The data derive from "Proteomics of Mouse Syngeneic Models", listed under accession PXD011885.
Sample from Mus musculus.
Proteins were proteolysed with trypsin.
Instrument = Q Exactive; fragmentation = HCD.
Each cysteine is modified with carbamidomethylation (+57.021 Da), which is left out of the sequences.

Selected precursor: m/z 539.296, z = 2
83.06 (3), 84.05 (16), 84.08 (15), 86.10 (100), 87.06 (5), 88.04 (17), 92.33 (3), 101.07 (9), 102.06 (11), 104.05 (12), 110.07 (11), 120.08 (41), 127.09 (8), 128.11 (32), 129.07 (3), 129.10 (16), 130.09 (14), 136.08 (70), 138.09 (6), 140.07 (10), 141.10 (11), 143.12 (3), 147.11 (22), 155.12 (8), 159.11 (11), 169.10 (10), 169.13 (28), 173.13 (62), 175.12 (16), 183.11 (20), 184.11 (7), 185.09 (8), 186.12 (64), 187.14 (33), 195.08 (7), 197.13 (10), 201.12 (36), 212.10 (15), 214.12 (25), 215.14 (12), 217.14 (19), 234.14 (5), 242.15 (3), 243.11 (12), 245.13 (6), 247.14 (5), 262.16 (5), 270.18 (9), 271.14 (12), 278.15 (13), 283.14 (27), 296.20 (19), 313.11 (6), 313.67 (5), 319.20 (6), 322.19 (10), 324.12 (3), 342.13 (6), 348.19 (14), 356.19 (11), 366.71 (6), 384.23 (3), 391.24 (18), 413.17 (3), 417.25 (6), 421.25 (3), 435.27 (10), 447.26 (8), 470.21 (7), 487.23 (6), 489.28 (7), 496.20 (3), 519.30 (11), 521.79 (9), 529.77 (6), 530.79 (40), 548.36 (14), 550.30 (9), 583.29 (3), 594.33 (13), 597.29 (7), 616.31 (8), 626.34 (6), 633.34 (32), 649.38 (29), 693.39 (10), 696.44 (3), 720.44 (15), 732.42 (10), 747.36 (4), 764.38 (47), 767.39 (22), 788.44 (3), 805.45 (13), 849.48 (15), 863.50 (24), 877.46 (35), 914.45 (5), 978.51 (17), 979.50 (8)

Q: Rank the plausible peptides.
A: {"VTLMNGALMK": "99%"}

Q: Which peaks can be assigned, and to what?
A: 147.11 [y(1)] | 278.15 [y(2)] | 391.24 [y(3)] | 519.30 [y(5)] | 633.34 [y(6)] | 764.38 [y(7)] | 877.46 [y(8)] | 978.51 [y(9)] | 201.12 [b(2)] | 616.31 [b(6)] | 129.10 [y(1)-18] | 130.09 [y(1)-17] | 183.11 [b(2)-18] | 296.20 [b(3)-18] | 914.45 [b(9)-17] | 173.13 [a(2)] | 242.15 [internal GAL] | 243.11 [internal NGA] | 356.19 [internal NGAL] | 84.08 [K-17 immonium] | 86.10 [L/I immonium] | 87.06 [N immonium] | 104.05 [M immonium]